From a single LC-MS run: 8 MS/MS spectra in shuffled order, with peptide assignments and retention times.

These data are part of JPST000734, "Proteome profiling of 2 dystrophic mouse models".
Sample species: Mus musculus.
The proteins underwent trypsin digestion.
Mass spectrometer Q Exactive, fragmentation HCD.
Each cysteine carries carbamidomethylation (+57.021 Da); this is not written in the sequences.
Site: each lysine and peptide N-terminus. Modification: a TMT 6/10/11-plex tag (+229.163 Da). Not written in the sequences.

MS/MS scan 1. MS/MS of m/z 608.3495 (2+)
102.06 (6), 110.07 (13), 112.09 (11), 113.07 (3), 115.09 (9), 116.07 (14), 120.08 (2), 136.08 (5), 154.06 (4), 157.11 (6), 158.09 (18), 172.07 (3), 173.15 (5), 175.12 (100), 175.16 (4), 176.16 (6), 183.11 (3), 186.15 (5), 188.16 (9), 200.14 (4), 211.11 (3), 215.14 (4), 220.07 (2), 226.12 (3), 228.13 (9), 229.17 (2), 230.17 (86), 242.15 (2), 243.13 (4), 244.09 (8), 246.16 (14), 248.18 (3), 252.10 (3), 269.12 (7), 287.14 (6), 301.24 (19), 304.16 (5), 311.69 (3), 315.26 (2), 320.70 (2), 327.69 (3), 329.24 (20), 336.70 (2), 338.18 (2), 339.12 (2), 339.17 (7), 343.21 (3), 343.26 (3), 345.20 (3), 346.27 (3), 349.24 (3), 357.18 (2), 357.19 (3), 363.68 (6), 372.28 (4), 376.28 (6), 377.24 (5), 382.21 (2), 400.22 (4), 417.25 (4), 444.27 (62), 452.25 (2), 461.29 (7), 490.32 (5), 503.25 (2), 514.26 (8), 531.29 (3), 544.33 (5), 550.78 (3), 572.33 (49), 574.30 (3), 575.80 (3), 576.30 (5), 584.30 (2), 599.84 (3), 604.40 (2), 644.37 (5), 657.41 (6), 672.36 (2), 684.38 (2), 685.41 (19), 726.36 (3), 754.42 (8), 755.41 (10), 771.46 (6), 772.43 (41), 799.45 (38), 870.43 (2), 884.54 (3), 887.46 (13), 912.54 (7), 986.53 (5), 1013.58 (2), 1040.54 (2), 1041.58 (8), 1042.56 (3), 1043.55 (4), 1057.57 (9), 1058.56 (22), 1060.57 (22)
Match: VDQLNLER, very strong, 99%
Labelled peaks:
* 175.12 = y1
* 230.17 = cleaved tag
* 444.27 = b2
* 572.33 = b3
* 772.43 = y6
* 799.45 = b5
* 329.24 = b1
* 685.41 = b4
* 301.24 = a1
* 158.09 = y1-17
* 887.46 = y7
* 112.09 = imm. R-17
* 755.41 = y6-17
* 228.13 = internal LN
* 754.42 = y6-18
* 1041.58 = b7
* 244.09 = internal DQ
* 514.26 = y4-17
* 912.54 = b6
* 287.14 = y2-17
* 771.46 = a5
* 657.41 = a4
* 157.11 = y1-18
* 102.06 = imm. E
* 544.33 = a3
* 304.16 = y2
* 644.37 = y5
* 417.25 = y3
* 215.14 = internal LE-28
* 400.22 = y3-17
* 243.13 = internal LE
* 200.14 = internal LN-28
* 884.54 = a6
* 531.29 = y4
* 599.84 = precursor-17^2
* 1013.58 = a7
* 242.15 = internal QL
* 870.43 = y7-17
* 357.18 = internal DQL
Retention time: 37.8 min

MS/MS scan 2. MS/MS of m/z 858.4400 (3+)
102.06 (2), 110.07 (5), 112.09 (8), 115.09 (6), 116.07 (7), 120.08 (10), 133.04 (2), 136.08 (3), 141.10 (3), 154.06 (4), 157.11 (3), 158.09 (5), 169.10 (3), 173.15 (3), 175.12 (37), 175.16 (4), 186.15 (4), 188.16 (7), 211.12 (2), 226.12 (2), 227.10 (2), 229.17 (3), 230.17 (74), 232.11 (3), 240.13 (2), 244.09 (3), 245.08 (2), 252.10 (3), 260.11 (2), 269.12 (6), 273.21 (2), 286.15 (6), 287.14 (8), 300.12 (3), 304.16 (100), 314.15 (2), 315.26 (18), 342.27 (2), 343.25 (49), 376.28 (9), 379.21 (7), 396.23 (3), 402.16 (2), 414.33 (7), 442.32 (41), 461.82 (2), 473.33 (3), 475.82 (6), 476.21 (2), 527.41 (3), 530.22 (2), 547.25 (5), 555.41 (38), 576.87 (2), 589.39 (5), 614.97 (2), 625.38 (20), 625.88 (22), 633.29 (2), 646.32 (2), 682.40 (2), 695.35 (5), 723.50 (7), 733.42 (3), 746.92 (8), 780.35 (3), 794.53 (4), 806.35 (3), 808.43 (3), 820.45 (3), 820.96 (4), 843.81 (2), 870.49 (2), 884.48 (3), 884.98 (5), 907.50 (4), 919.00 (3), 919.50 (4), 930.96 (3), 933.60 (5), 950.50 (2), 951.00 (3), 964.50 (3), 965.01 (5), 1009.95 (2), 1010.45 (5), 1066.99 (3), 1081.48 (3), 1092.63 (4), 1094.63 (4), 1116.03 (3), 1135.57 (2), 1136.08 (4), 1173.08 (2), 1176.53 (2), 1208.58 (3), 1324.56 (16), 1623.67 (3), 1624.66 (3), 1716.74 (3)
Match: LVLPAARPSDGGEFQCVAGDER, very strong, 99%
Labelled peaks:
* 304.16 = y2
* 230.17 = cleaved tag
* 343.25 = b1
* 442.32 = b2
* 555.41 = b3
* 175.12 = y1
* 625.88 = b10^2 M+1
* 625.38 = b10^2
* 315.26 = a1
* 1324.56 = y12
* 120.08 = imm. F
* 287.14 = y2-17
* 112.09 = imm. R-17
* 746.92 = b13^2
* 723.50 = b5
* 414.33 = a2
* 286.15 = y2-18
* 475.82 = b7^2
* 158.09 = y1-17
* 884.98 = b15^2 M+1
* 933.60 = b7-17
* 547.25 = y5
* 965.01 = b16^2 M+1
* 1010.45 = y19^2 M+1
* 1136.08 = b20^2 M+1
* 820.96 = b14^2 M+1
* 794.53 = b6
* 169.10 = internal PA
* 527.41 = a3
* 141.10 = internal PA-28
* 1081.48 = y9
* 884.48 = b15^2
* 1624.66 = y15 M+1
* 157.11 = y1-18
* 300.12 = internal PSD
* 806.35 = y7
* 964.50 = b16^2
* 232.11 = internal CV-28
* 396.23 = internal PAAR
* 1116.03 = y21^2
* 1623.67 = y15
* 244.09 = internal GGE
* 820.45 = b14^2
* 1135.57 = b20^2
* 476.21 = y4
* 1009.95 = y19^2
* 682.40 = b12^2
* 102.06 = imm. E
* 245.08 = internal DE
* 133.04 = imm. C(cam)
* 646.32 = y6
* 530.22 = y5-17
* 402.16 = y3-17
* 260.11 = internal CV
* 240.13 = internal PAA
Retention time: 45.7 min

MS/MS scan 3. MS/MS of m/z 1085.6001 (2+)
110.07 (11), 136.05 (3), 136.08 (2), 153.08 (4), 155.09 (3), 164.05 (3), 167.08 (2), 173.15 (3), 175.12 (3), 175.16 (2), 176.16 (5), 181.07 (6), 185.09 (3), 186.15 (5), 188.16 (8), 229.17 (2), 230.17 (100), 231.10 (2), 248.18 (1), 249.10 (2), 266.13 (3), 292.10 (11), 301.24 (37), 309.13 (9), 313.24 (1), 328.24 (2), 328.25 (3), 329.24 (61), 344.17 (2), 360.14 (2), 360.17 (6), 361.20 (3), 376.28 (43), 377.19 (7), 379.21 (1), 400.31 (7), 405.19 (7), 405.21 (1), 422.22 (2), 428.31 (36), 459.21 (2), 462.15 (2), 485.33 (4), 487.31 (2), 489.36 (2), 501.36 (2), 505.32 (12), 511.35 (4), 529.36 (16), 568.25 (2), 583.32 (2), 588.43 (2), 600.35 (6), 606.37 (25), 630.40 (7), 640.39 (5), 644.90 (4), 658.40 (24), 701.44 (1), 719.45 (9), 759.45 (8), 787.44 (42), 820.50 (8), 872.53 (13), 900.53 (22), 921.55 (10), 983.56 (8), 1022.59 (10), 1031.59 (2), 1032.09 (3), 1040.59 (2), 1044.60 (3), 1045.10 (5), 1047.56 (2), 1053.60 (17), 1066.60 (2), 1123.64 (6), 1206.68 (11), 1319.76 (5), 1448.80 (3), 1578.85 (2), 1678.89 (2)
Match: VVTEEIM(+15.99)TTTTITEK, very strong, 99%
Labelled peaks:
* 230.17 = cleaved tag
* 329.24 = b1
* 376.28 = y1
* 787.44 = b5
* 301.24 = a1
* 428.31 = b2
* 606.37 = y3
* 658.40 = b4
* 900.53 = b6
* 1053.60 = precursor-64^2
* 529.36 = b3
* 872.53 = a6
* 505.32 = y2
* 1206.68 = y9-64
* 1022.59 = y7
* 921.55 = y6
* 719.45 = y4
* 983.56 = b7-64
* 820.50 = y5
* 759.45 = a5
* 400.31 = a2
* 630.40 = a4
* 1123.64 = y8
* 640.39 = b4-18
* 1319.76 = y10-64
* 511.35 = b3-18
* 1448.80 = y11-64
* 1047.56 = b7
* 1678.89 = y13-64
* 501.36 = a3
* 231.10 = internal TE
* 487.31 = y2-18
* 360.14 = internal TEE
* 459.21 = internal VTEE
* 701.44 = y4-18
Retention time: 47.3 min

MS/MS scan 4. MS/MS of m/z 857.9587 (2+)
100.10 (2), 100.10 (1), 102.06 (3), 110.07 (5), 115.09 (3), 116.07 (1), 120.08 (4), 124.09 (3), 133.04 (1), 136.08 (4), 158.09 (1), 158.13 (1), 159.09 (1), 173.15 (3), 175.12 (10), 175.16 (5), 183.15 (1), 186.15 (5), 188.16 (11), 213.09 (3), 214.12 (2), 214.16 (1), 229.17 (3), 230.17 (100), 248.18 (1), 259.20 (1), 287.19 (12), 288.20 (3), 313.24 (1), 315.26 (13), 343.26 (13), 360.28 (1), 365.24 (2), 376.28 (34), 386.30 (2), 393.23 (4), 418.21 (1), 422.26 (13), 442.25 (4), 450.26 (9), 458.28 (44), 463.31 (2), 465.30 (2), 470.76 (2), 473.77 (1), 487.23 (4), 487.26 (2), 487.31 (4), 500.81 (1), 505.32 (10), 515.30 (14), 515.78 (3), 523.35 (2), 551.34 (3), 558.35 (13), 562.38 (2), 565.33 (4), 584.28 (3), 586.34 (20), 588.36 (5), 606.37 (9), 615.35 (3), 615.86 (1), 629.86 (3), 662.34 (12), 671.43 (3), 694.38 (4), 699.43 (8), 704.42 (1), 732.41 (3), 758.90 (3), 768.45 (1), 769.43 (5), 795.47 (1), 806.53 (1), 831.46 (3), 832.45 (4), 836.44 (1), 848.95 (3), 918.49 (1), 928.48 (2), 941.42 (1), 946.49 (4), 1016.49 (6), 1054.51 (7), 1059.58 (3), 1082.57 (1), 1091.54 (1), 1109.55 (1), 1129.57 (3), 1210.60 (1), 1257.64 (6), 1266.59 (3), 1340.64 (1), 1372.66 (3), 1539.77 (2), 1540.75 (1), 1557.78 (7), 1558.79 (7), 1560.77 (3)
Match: LDGALCSYTEK, very strong, 99%
Labelled peaks:
* 230.17 = cleaved tag
* 458.28 = b2
* 376.28 = y1
* 586.34 = b4
* 515.30 = b3
* 343.26 = b1
* 315.26 = a1
* 558.35 = a4
* 505.32 = y2
* 606.37 = y3
* 699.43 = b5
* 1016.49 = y6
* 1257.64 = y9
* 769.43 = y4
* 588.36 = y3-18
* 136.08 = imm. Y
* 487.31 = a3
* 946.49 = b7
* 848.95 = precursor-18^2
* 1372.66 = y10
* 102.06 = imm. E
* 1129.57 = y7
* 671.43 = a5
* 928.48 = b7-18
* 918.49 = a7
* 1210.60 = b9
* 133.04 = imm. C(cam)
* 1091.54 = b8-18
* 1109.55 = b8
Retention time: 46.2 min

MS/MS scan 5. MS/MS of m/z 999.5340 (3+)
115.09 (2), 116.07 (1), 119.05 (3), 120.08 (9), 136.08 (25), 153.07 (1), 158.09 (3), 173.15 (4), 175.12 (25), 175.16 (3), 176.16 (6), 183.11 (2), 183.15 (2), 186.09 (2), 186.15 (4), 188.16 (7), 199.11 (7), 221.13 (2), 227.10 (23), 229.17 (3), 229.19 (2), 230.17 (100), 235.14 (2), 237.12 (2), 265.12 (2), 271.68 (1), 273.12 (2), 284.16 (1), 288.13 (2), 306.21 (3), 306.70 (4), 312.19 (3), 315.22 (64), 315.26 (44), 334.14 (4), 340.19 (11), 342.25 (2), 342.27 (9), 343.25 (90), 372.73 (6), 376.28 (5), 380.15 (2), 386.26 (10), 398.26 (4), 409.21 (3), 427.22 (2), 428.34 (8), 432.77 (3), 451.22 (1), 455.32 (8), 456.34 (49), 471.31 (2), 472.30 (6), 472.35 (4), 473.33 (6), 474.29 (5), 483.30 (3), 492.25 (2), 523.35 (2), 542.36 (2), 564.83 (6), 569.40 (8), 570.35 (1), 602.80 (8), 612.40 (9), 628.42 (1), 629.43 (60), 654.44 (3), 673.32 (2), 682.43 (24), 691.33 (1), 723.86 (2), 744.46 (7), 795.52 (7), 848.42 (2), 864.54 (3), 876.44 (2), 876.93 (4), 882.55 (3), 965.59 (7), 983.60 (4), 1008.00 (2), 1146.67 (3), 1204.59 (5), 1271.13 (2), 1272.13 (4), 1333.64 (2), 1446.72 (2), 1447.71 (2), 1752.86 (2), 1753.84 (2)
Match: IIPEISTYVGTFLEGCQDDPKR, very strong, 99%
Labelled peaks:
* 230.17 = cleaved tag
* 343.25 = b1
* 315.22 = y3^2
* 629.43 = y3
* 456.34 = b2
* 315.26 = a1
* 136.08 = imm. Y
* 175.12 = y1
* 682.43 = b4
* 227.10 = internal PE
* 340.19 = internal IPE
* 612.40 = y3-17
* 120.08 = imm. F
* 428.34 = a2
* 602.80 = y8^2
* 455.32 = internal PK
* 199.11 = internal PE-28
* 744.46 = y4
* 965.59 = b7-18
* 795.52 = b5
* 372.73 = y4^2
* 1204.59 = y8
* 983.60 = b7
* 876.93 = y13^2 M+1
* 306.70 = y3-17^2
* 882.55 = b6
* 158.09 = y1-17
* 654.44 = a4
* 864.54 = b6-18
* 1146.67 = b8
* 1333.64 = y9
* 237.12 = internal TY-28
* 1447.71 = y10 M+1
* 265.12 = internal TY
* 1446.72 = y10
* 427.22 = internal PEIS
* 723.86 = y10^2
* 876.44 = y13^2
* 1271.13 = y20^2
* 691.33 = internal PEISTY
* 451.22 = internal STYV
* 570.35 = internal DPK
Retention time: 59.8 min

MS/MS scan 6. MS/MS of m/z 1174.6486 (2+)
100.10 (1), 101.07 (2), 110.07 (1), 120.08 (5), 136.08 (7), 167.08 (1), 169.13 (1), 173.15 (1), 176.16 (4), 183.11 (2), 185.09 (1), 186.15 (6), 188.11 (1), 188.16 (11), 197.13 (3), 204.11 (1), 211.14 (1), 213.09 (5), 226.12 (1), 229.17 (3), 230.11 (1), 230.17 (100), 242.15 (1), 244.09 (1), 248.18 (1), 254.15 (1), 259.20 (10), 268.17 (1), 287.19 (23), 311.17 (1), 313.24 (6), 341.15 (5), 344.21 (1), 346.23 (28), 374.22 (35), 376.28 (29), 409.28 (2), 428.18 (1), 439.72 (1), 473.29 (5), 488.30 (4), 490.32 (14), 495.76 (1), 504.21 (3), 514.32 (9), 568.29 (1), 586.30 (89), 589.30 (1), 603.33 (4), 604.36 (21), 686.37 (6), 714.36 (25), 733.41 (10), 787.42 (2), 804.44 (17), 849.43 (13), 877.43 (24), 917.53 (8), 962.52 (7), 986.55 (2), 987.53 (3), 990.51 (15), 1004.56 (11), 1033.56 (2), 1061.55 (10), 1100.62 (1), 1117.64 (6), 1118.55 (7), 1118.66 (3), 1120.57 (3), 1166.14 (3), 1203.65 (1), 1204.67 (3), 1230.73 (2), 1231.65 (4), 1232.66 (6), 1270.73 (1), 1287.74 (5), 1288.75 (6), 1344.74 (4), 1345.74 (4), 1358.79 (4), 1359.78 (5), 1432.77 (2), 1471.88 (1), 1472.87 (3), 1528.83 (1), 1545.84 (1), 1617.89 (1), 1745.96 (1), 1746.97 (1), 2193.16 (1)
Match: GSPDQYLAGLLSLAENNK, very strong, 99%
Labelled peaks:
* 230.17 = cleaved tag
* 586.30 = b4
* 374.22 = b2
* 376.28 = y1
* 346.23 = a2
* 714.36 = b5
* 877.43 = b6
* 287.19 = b1
* 604.36 = y3
* 804.44 = y5
* 990.51 = b7
* 490.32 = y2
* 849.43 = a6
* 1004.56 = y7
* 1061.55 = b8
* 733.41 = y4
* 259.20 = a1
* 917.53 = y6
* 136.08 = imm. Y
* 962.52 = a7
* 1117.64 = y8
* 1288.75 = y10 M+1
* 1232.66 = b10 M+1
* 686.37 = a5
* 1287.74 = y10
* 341.15 = internal PDQ
* 1359.78 = y11 M+1
* 213.09 = internal PD
* 473.29 = y2-17
* 1231.65 = b10
* 1358.79 = y11
* 1345.74 = b11 M+1
* 1344.74 = b11
* 1166.14 = precursor-17^2
* 504.21 = internal PDQY
* 987.53 = y7-17
* 101.07 = imm. Q
* 986.55 = y7-18
* 787.42 = y5-17
* 1033.56 = a8
* 1230.73 = y9
* 1270.73 = y10-17
* 1203.65 = a10
* 242.15 = internal LAG
* 185.09 = internal SP
* 1100.62 = y8-17
* 568.29 = b4-18
* 1746.97 = y14-17 M+1
* 1471.88 = y12
* 244.09 = internal DQ
* 167.08 = internal SP-18
* 1745.96 = y14-17
* 428.18 = internal SPDQ
Retention time: 60.5 min

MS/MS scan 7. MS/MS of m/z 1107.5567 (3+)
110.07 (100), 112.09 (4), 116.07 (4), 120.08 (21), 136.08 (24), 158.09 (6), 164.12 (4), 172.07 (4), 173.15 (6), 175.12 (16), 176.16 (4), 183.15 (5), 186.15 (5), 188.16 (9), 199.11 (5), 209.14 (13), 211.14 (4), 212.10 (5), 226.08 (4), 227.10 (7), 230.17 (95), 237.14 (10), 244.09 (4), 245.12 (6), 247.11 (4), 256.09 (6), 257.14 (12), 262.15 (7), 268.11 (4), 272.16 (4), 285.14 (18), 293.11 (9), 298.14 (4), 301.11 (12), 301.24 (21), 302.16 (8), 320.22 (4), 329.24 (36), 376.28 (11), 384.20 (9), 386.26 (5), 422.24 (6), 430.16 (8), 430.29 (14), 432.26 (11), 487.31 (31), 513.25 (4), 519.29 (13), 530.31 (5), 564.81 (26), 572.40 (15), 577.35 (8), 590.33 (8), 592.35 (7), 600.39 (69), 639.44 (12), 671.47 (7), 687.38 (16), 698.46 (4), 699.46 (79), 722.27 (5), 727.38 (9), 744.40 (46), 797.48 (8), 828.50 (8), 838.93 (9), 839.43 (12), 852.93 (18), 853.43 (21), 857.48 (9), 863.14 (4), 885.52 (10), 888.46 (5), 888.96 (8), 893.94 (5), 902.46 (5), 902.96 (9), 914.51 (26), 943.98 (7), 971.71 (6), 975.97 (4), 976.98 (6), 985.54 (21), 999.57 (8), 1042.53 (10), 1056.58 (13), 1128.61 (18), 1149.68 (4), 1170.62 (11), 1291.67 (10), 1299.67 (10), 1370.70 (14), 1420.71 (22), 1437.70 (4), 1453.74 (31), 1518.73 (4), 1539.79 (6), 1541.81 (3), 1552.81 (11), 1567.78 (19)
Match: VTGLVEGNEYEFHVM(+15.99)AENAAGIGPASGISR, very strong, 99%
Labelled peaks:
* 110.07 = imm. H
* 230.17 = cleaved tag
* 699.46 = b5
* 600.39 = b4
* 744.40 = y8
* 329.24 = b1
* 1453.74 = y16-64
* 487.31 = b3
* 914.51 = y10
* 136.08 = imm. Y
* 1420.71 = b11
* 301.24 = a1
* 985.54 = y11
* 120.08 = imm. F
* 853.43 = b13^2 M+1
* 1567.78 = b12
* 852.93 = b13^2
* 1128.61 = b9
* 285.14 = internal FH
* 175.12 = y1
* 687.38 = y7
* 572.40 = a4
* 430.29 = b2
* 1370.70 = y15
* 519.29 = y5
* 209.14 = internal HV-28
* 1056.58 = y12
* 301.11 = internal EGN
* 257.14 = internal FH-28
* 1552.81 = y17-64
* 1170.62 = y13
* 432.26 = y4
* 885.52 = b7
* 237.14 = internal HV
* 1299.67 = y14
* 1291.67 = b10
* 727.38 = y8-17
* 384.20 = internal FHV
* 902.96 = b14^2 M+1
* 293.11 = internal EY
* 857.48 = y9
* 828.50 = b6
* 590.33 = y6
* 999.57 = b8
* 430.16 = internal EGNE
* 671.47 = a5
* 262.15 = y2
* 1539.79 = a12
* 158.09 = y1-17
* 245.12 = y2-17
* 902.46 = b14^2
* 893.94 = b14-17^2
* 975.97 = b15^2
* 244.09 = internal NE
* 112.09 = imm. R-17
* 172.07 = internal GN
* 226.08 = internal NE-18
* 247.11 = internal VM(+15.99)
* 272.16 = internal TGL
Retention time: 50.7 min

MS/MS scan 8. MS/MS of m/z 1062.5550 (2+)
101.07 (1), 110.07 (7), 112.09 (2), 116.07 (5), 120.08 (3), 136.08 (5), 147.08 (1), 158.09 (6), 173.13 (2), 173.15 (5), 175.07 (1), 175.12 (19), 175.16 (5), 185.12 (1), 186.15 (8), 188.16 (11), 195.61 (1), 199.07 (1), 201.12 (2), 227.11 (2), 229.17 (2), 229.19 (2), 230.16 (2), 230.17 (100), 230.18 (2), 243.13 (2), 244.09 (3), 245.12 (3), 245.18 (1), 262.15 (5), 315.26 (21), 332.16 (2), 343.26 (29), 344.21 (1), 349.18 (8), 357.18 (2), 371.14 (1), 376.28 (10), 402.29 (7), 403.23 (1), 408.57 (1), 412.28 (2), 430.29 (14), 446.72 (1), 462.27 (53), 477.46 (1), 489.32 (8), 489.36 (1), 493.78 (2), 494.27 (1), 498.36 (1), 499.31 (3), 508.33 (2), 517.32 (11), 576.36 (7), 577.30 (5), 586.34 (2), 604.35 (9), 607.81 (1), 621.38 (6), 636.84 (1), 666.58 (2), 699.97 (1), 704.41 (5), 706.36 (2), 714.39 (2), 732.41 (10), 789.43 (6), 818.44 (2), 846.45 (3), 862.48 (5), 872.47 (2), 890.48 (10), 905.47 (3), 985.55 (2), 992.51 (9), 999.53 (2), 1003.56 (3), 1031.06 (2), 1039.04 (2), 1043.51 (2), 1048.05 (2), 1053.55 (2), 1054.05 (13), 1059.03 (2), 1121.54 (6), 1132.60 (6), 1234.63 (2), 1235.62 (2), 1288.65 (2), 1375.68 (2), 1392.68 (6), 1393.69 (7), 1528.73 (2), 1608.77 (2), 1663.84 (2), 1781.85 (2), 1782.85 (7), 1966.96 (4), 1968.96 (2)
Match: LSSSQGTIESSLQDISSR, very strong, 99%
Labelled peaks:
* 230.17 = cleaved tag
* 462.27 = y4
* 343.26 = b1
* 315.26 = a1
* 175.12 = y1
* 430.29 = b2
* 1054.05 = precursor-17^2
* 517.32 = b3
* 890.48 = b7
* 732.41 = b5
* 604.35 = b4
* 992.51 = y9
* 489.32 = a3
* 349.18 = y3
* 402.29 = a2
* 576.36 = a4
* 1393.69 = y13 M+1
* 158.09 = y1-17
* 1121.54 = y10
* 789.43 = b6
* 1392.68 = y13
* 1132.60 = b9
* 577.30 = y5
* 704.41 = a5
* 862.48 = a7
* 262.15 = y2
* 499.31 = b3-18
* 244.09 = internal QD
* 905.47 = y8
* 245.12 = y2-17
* 1003.56 = b8
* 357.18 = internal LQD
* 1781.85 = y17
* 872.47 = b7-18
* 332.16 = y3-17
* 1288.65 = b11-18
* 412.28 = b2-18
* 985.55 = b8-18
* 1053.55 = precursor-18^2
* 1234.63 = y11
* 112.09 = imm. R-17
* 243.13 = internal IE
* 1375.68 = y13-17
* 586.34 = b4-18
* 714.39 = b5-18
* 173.13 = internal SL-28
* 818.44 = y7
* 201.12 = internal SL
* 175.07 = internal SS
* 147.08 = internal SS-28
* 101.07 = imm. Q
Retention time: 48.6 min